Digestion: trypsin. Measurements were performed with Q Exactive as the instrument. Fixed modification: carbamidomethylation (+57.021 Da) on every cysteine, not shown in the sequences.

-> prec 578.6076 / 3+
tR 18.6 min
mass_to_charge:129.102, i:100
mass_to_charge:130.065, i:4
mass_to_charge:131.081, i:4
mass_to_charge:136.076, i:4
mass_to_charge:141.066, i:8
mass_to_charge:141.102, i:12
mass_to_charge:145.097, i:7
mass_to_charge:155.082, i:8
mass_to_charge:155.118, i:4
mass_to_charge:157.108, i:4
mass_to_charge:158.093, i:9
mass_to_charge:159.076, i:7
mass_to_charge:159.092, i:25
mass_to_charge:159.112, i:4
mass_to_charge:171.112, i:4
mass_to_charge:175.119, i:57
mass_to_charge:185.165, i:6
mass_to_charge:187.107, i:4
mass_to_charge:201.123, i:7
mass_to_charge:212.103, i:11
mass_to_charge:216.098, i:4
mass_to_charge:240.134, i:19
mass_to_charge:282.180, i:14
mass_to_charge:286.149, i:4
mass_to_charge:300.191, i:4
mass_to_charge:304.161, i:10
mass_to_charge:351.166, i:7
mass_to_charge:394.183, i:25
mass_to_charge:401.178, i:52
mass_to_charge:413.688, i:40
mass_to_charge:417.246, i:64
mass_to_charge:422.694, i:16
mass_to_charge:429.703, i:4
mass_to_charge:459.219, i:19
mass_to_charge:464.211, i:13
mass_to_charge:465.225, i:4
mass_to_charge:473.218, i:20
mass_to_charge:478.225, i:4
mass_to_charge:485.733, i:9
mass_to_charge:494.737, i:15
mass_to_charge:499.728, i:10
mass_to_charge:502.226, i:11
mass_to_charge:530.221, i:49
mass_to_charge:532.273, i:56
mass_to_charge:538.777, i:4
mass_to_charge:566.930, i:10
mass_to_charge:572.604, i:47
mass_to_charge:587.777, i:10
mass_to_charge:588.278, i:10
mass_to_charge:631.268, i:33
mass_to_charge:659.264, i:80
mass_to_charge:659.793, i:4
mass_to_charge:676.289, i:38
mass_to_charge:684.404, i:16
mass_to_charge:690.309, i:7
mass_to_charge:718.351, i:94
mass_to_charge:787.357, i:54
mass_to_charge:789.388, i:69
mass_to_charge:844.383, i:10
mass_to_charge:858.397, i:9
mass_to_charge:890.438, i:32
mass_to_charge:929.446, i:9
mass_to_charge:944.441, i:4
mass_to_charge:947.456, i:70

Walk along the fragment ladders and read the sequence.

At charge 3+, a precursor m/z of 578.6076 gives a neutral mass of 1732.801 Da.

Here is the y series, read from the C-terminus and starting from water plus a proton (19.018):
y1 175.119: +156.101 = R
y2 304.161: +129.042 = E
y3 417.246: +113.085 = L/I
y4 532.273: +115.027 = D
y5 718.351: +186.078 = W
y6 789.388: +71.037 = A
y7 890.438: +101.050 = T
y8 947.456: +57.018 = G
Remaining mass between the last y ion and MH+: 786.35 = an unresolved gap

b-ion ladder, read starting at the N-terminus, from a single proton (1.007):
b2 286.149: +285.142 = perhaps E + R, or V + W (order unknown)
b3 401.178: +115.029 = D
b4 530.221: +129.043 = E
b5 659.264: +129.043 = E
b6 787.357: +128.093 = K
b7 844.383: +57.026 = G

Result: [285.142 Da]DEEKGTAWDLER, incomplete where a mass is shown. I and L are not distinguished.

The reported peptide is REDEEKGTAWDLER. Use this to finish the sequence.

285.142: RE, 285.144 by calculation
Whole peptide: calculated 1732.802 Da, measured 1732.801.

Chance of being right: 0.99
Fragment ions: internal-GT-28 at 131.081; internal-GT-18 at 141.066; y_1-18 at 157.108; y_1-17 at 158.093; internal-GT at 159.076; immonium W at 159.092; y_1 at 175.119; b_2 at 286.149; y_2 at 304.161; y_5-17^2 at 351.166; b_6^2 at 394.183; b_3 at 401.178; b_7-18^2 at 413.688; y_3 at 417.246; b_7^2 at 422.694; b_8-18^2 at 464.211; y_8-18^2 at 465.225; b_8^2 at 473.218; b_9-18^2 at 499.728; a_4 at 502.226; b_4 at 530.221; y_4 at 532.273; precursor-18^3 at 572.604; a_5 at 631.268; b_5 at 659.264; y_5 at 718.351; b_6 at 787.357; y_6 at 789.388; b_7 at 844.383; y_7 at 890.438; y_8-18 at 929.446; y_8 at 947.456